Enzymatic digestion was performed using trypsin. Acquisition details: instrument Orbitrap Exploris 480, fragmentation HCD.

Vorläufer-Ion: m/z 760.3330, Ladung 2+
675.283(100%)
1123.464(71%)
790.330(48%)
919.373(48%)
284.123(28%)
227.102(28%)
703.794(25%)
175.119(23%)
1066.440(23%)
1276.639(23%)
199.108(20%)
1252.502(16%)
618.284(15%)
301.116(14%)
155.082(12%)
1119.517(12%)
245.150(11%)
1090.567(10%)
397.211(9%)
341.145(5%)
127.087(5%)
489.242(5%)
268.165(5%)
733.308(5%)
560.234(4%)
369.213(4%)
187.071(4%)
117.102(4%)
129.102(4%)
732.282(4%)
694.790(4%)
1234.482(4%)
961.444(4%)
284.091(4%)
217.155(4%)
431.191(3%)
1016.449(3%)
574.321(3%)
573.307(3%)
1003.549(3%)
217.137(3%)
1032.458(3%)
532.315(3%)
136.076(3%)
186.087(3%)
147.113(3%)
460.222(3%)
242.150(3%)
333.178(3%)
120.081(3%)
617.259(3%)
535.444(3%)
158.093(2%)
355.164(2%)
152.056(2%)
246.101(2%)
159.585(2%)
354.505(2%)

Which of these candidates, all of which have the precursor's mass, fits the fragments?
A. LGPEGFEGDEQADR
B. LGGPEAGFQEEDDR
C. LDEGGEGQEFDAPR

Candidate A. How many b and y ions match? 13 for A, 4 for B and 3 for C.

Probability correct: 0.99
Peaks accounted for:
* 175.119 = y1
* 489.242 = y4
* 618.284 = y5
* 733.308 = y6
* 790.330 = y7
* 919.373 = y8
* 1066.440 = y9
* 1123.464 = y10
* 1252.502 = y11
* 675.283 = y12^2
* 703.794 = y13^2
* 268.165 = b3
* 397.211 = b4
* 158.093 = y1-NH3
* 694.790 = y13-H2O^2
* 369.213 = a4
* 127.087 = internal GP-CO
* 155.082 = internal GP
* 187.071 = internal EG
* 199.108 = internal PE-CO
* 227.102 = internal PE
* 284.123 = internal GPE
* 341.145 = internal GPEG
* 431.191 = internal PEGF
* 560.234 = internal PEGFE
* 617.259 = internal PEGFEG
* 120.081 = imm(F)